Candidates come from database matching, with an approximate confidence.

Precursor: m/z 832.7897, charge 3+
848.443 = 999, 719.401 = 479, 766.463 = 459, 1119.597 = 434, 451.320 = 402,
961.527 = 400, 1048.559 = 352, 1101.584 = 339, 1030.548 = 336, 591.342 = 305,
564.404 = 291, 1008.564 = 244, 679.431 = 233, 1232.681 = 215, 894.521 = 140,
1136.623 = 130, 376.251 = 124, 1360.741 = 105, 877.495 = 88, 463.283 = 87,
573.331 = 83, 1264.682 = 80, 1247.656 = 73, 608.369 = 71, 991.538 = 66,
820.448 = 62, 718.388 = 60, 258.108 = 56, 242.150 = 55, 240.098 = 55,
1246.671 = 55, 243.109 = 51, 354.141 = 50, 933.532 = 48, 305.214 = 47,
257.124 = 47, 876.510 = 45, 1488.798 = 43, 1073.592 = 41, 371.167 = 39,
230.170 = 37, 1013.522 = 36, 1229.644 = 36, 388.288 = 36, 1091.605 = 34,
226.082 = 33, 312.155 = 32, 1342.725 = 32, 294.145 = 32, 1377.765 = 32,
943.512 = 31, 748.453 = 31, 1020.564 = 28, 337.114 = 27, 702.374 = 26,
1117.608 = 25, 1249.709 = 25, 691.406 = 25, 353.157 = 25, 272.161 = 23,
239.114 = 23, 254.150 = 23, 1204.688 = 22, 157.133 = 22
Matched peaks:
  240.098 internal QE-H2O
  242.150 internal LQ
  243.109 internal QN
  254.150 internal LSA-H2O
  257.124 internal QQ
  258.108 internal QE
  272.161 internal LSA
  305.214 intact tag
  371.167 internal QQN
  376.251 b1
  451.320 y1
  463.283 b2
  564.404 y2
  573.331 b3-H2O
  591.342 b3
  679.431 y3
  691.406 a4
  702.374 b4-NH3
  719.401 b4
  748.453 y4-H2O
  766.463 y4
  820.448 a5
  848.443 b5
  876.510 y5-H2O
  877.495 y5-NH3
  894.521 y5
  933.532 a6
  943.512 b6-H2O
  961.527 b6
  991.538 y6-NH3
  1008.564 y6
  1020.564 a7
  1030.548 b7-H2O
  1048.559 b7
  1091.605 a8
  1101.584 b8-H2O
  1119.597 b8
  1136.623 y7
  1204.688 a9
  1232.681 b9
  1246.671 y8-H2O
  1247.656 y8-NH3
  1264.682 y8
  1342.725 b10-H2O
  1360.741 b10
  1377.765 y9
  1488.798 b11
Potential peptides: {"[TMTpro]-ASQQELSALQQNQSDLK[TMTpro]": "99%"}
Theoretical neutral mass: 2495.3477 Da
Error: -0.2 ppm
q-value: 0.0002
Protein match: Microtubule-actin cross-linking factor 1 (Macf1, D3ZHV2)
Species: Rattus norvegicus

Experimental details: The sample is from Rattus norvegicus. The peptides come from proteins digested with trypsin. The peptides were measured on Q Exactive HF.